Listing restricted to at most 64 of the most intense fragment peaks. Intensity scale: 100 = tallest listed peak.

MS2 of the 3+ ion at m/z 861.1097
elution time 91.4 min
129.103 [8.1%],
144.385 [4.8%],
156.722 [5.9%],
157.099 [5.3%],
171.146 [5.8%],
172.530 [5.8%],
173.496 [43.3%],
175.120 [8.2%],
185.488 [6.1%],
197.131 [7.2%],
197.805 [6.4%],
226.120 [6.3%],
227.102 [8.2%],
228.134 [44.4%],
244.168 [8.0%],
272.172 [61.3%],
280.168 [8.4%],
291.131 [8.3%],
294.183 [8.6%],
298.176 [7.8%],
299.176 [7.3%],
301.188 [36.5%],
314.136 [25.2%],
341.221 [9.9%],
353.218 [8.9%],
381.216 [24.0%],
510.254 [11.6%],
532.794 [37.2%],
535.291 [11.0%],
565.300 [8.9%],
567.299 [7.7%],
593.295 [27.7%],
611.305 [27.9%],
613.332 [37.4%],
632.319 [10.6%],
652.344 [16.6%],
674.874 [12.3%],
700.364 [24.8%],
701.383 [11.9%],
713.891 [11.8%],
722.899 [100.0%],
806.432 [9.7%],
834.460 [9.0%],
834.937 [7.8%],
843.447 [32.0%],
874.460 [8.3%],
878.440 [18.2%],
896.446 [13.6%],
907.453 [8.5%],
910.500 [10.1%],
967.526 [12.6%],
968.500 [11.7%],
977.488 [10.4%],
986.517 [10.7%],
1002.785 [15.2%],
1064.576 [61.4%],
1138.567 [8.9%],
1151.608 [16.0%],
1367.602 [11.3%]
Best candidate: PESPVTPSTPGSPPVSPGPLSPGGTPGK 90%
Modified residues: none | Elemental formula: C114H181N29O39 | Calculated monoisotopic mass: 2580.3071 Da | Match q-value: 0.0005 | Protein's organism: Homo sapiens | Peptide ends: one end was not made by the enzyme | Residues the ladder does not order: P1-E2, P4-V5, P7-T9, P10-S12, P13-V15, P19-L20, P22-T25, P26-K28
Interpreted peaks: y3+ +PGK (301.188) | y7+ (613.332) | y8+ +S (700.364) | y10+ +PL (910.500) | y11+ +G (967.526) | y12+ +P (1064.576) | y12++ (532.794) | y13+ +S (1151.608) | y16++ +PPV (722.899) | y19++ +PGS (843.447) | b2+ +PE (227.102) | b3+ +S (314.136) | b5+ +PV (510.254) | b6+ +T (611.305) | b9+ +PST (896.446) | y1-H2O+ (129.103) | y13-H2O++ (567.299) | y16-H2O++ (713.891) | y19-NH3++ (834.937) | y22-NH3++ (977.488) | b6-H2O+ (593.295) | internal PV (197.131) | internal PVT-H2O (280.168) | internal PPV (294.183) | internal PVT (298.176) | internal SPPV (381.216) | internal PGSPPV (535.291)

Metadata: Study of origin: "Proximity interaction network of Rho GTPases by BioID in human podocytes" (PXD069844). The sample originates from Homo sapiens. Experimental condition: material: immortalized podocytes, streptavidin pulldown; treatment: BioID bait Rac1; genotype: nucleotide-free mutant. The digestion used trypsin. Mass spectrometer: Orbitrap Fusion.